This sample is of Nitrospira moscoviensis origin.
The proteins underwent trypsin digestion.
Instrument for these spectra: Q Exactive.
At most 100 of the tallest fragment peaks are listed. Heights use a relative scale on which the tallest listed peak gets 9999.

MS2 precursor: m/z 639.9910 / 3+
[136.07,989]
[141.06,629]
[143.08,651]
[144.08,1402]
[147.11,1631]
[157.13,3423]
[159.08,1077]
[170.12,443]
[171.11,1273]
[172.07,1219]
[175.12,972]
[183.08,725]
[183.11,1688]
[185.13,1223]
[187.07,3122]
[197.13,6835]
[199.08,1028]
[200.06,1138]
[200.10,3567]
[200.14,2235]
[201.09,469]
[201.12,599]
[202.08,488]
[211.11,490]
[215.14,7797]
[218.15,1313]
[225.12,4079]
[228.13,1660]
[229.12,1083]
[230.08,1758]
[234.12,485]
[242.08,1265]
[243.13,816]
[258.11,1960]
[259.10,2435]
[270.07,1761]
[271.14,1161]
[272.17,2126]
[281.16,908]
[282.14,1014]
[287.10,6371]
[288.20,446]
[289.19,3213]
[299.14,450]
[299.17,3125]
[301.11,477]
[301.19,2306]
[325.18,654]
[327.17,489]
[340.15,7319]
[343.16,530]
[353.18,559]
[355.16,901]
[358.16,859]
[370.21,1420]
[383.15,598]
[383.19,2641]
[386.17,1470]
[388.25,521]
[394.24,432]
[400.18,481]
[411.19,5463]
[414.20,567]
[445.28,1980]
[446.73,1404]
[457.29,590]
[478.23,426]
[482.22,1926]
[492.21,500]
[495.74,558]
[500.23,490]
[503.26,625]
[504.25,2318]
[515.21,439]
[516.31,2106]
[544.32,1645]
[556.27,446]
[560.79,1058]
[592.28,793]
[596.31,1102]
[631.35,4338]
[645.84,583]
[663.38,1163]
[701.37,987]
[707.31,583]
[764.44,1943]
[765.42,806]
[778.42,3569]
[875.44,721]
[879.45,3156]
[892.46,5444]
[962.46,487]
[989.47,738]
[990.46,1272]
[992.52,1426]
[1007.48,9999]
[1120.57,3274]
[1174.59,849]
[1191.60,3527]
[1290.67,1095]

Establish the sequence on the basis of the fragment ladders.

For the precursor at m/z 639.9910 in charge state 3+, the neutral mass is 1916.951 Da.

The y-ion series, read from the C-terminus, with a start of 19.018 (water plus a proton):
y1 147.11: +128.09 = K
y3 301.19: +154.08 = a gap that fits G + P (order open)
y4 457.29: +156.10 = R
y5 544.32: +87.03 = S
y6 631.35: +87.03 = S
y7 778.42: +147.07 = F
y8 892.46: +114.04 = N
y9 1007.48: +115.02 = maybe D
y10 1120.57: +113.09 = L/I
y11 1191.60: +71.03 = A
y12 1290.67: +99.07 = V
Taking the last y ion from MH+ leaves 627.29 = a gap of unknown composition

b fragments, read from the N-terminus, starting with one proton (1.007):
b2 243.13: +242.12 = a gap that fits E + L/I, or K + N (order open)
b3 358.16: +115.03 = D
b5 500.23: +142.07 = maybe A + A

Across the two ladders, b 500.23 to the complement of y 1290.67: 128.07 = Q

Result: [242.12 Da]D[142.07 Da]QVAL[115.02 Da]NFSSR[154.08 Da]K, incomplete where a mass is shown. Any L could be I.

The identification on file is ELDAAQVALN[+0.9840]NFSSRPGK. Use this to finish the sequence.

EL accounts for the 242.12 gap (calc. 242.127).
AA accounts for the 142.07 gap (calc. 142.074).
N[+0.9840] accounts for the 115.02 gap (calc. 115.027).
PG accounts for the 154.08 gap (calc. 154.074).
Total: 1916.959 Da calculated, 1916.951 Da from the precursor.

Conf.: 99%
Fragment assignments:
147.11	y1
301.19	y3
457.29	y4
544.32	y5
631.35	y6
778.42	y7
892.46	y8
446.73	y8²⁺
1007.48	y9
504.25	y9²⁺
1120.57	y10
560.79	y10²⁺
1191.60	y11
596.31	y11²⁺
1290.67	y12
645.84	y12²⁺
243.13	b2
358.16	b3
500.23	b5
875.44	y8-NH3
989.47	y9-H2O
990.46	y9-NH3
495.74	y9-NH3²⁺
1174.59	y11-NH3
225.12	b2-H2O
340.15	b3-H2O
411.19	b4-H2O
482.22	b5-H2O
215.14	a2
143.08	int AA
157.13	int AL-CO
159.08	int DA-CO
171.11	int VA
185.13	int AL
187.07	int DA
200.10	int AQ
200.14	int QV-CO
201.12	int LD-CO
202.08	int N[+0.9840]N-CO
228.13	int QV
229.12	int LD
230.08	int N[+0.9840]N
258.11	int DAA
271.14	int AAQ
299.17	int AQV
343.16	int LN[+0.9840]N
370.21	int AAQV
386.17	int DAAQ
414.20	int ALN[+0.9840]N